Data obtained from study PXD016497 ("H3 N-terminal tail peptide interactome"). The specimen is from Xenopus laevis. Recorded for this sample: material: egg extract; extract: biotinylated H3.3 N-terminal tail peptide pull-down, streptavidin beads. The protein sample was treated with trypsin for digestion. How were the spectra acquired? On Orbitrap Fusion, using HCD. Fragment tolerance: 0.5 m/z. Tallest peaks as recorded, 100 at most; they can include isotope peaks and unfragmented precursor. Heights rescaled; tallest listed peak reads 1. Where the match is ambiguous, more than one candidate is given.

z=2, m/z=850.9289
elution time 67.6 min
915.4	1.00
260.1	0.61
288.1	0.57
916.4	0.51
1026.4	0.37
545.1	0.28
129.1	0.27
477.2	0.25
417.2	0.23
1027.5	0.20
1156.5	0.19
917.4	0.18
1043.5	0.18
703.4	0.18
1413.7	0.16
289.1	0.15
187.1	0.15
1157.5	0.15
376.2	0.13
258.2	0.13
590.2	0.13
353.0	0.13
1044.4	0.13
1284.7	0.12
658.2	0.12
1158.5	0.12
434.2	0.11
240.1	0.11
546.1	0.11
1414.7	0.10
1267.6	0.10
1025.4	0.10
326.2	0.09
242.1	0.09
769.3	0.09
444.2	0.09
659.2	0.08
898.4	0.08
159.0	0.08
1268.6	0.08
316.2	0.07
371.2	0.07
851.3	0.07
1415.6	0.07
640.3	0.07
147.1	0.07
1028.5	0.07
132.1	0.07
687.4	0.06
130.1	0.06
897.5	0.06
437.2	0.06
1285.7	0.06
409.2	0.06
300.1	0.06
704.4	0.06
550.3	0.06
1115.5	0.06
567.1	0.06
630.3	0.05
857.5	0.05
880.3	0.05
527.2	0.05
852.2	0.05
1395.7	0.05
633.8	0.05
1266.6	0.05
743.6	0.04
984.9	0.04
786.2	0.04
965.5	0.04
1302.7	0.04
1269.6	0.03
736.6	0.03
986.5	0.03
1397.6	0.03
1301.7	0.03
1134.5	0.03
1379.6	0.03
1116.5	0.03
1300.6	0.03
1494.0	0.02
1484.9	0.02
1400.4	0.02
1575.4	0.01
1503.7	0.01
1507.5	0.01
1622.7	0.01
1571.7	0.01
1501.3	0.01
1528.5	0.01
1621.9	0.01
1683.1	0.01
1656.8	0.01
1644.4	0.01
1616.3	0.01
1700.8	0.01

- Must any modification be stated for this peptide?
  No, nothing to report.

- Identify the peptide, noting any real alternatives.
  {"TWEQIQPDLLTNDK": "99%"}

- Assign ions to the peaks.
  129.1 is y1-18 | 147.1 is y1 | 159.0 is W immonium | 260.1 is a2 | 288.1 is b2 | 376.2 is y3 | 417.2 is b3 | 477.2 is y4 | 527.2 is b4-18 | 545.1 is b4 | 546.1 is b4 M+1 | 590.2 is y5 | 630.3 is a5 | 633.8 is y11-18(2+) | 640.3 is b5-18 | 658.2 is b5 | 703.4 is y6 | 704.4 is y6 M+1 | 769.3 is b6-17 | 786.2 is b6 | 897.5 is y8-18 | 898.4 is y8-17 | 915.4 is y8 | 916.4 is y8 M+1 | 1025.4 is y9-18 | 1026.4 is y9-17 | 1027.5 is y9-17 M+1 | 1043.5 is y9 | 1044.4 is y9 M+1 | 1156.5 is y10 | 1157.5 is y10 M+1 | 1266.6 is y11-18 | 1267.6 is y11-17 | 1268.6 is y11-17 M+1 | 1284.7 is y11 | 1285.7 is y11 M+1 | 1395.7 is y12-18 | 1413.7 is y12 | 1414.7 is y12 M+1